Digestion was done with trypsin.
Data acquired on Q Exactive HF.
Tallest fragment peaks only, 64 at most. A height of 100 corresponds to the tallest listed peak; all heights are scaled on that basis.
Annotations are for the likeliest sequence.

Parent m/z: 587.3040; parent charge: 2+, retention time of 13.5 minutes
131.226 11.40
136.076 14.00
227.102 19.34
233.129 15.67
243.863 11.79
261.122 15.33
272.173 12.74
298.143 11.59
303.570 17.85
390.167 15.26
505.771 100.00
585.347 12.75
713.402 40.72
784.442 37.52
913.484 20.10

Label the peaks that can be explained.
y2 +PR 272.173; y5 +GQK 585.347; y7 +GA 713.402; y8 +A 784.442; y9 +E 913.484; y10++ +P 505.771; b2 +YP 261.122; b3 +E 390.167; a2 233.129; PE internal 227.102; immonium Y 136.076

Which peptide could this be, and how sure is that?
YPEAGAGQKPR (99%)

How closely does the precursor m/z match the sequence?
Theory gives m/z 587.3042; the error is then -0.3 ppm.